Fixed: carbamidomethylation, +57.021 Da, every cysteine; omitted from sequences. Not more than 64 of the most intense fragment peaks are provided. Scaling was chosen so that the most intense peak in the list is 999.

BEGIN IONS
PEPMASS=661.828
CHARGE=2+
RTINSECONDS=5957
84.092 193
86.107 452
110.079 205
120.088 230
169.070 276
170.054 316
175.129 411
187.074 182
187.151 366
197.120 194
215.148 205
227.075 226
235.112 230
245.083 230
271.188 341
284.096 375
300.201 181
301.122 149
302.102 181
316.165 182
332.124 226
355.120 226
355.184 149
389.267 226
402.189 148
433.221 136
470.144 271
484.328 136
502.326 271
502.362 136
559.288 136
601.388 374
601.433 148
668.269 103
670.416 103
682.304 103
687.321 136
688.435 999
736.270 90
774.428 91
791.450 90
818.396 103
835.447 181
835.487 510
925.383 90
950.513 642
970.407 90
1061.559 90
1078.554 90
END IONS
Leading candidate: EGGEDFSVLTLR (very high, 99%)
Theoretical neutral mass: 1321.6514 Da
Share of listed intensity explained: 34%
Bond coverage: 6 of 11
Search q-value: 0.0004
Precursor neutral mass: 1321.641 Da
Peak annotations: 187.07 (b2), 355.12 (b4-H2O), 470.14 (b5-H2O), 484.33 (y4-H2O), 502.33 (y4), 601.39 (y5), 670.42 (y6-H2O), 688.44 (y6), 835.49 (y7), 950.51 (y8), 1061.56 (y9-H2O)

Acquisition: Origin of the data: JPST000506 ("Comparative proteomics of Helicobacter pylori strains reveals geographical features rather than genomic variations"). Experimental condition: organism: Helicobacter pylori. Enzymatic digestion was performed using trypsin.